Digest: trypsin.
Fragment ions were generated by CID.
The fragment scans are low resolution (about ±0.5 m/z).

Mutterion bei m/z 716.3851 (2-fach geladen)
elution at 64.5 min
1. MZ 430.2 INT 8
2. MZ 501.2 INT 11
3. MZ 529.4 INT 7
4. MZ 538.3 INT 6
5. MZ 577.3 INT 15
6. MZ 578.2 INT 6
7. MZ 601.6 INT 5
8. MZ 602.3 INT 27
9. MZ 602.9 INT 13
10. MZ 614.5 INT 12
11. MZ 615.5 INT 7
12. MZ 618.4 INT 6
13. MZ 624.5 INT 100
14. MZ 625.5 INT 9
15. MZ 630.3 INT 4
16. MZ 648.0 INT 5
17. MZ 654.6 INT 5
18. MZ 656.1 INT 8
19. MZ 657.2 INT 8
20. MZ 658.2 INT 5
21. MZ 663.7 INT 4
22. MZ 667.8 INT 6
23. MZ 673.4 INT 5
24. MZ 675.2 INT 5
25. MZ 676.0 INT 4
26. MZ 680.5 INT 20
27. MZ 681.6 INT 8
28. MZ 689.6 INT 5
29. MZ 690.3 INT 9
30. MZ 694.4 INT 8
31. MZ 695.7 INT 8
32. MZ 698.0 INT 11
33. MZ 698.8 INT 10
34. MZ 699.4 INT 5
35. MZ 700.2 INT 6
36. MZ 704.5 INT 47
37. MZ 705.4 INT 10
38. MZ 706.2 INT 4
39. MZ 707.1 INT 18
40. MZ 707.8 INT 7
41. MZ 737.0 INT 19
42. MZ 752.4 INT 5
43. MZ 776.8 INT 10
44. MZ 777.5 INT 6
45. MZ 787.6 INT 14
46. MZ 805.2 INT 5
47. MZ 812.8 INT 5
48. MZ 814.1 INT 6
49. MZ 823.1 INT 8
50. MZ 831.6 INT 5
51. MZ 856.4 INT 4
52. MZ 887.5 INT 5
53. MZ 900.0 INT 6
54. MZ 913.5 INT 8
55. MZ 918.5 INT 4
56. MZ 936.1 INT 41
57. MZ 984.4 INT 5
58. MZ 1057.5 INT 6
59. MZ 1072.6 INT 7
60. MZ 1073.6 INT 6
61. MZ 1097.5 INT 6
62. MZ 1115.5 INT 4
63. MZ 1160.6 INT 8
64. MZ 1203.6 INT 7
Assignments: y4 (430.2); y5 or b5-H2O (501.2); y6 (614.5); y6 13C (615.5); precursor-H2O 2+ (707.1); b10-H2O (984.4); b11-H2O (1097.5); b11 (1115.5); y11 (1160.6)
ID: ATVSC[Carbamidomethyl]ADILALAAR (confidence 0.90)
Modified residues: carbamidomethylation on C5; Bond coverage: 4 of 13; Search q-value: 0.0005; Neutral mass: 1430.756 Da; Residues whose order the peaks leave open: A1-V3, S4-I8, L9-A10, A12-R14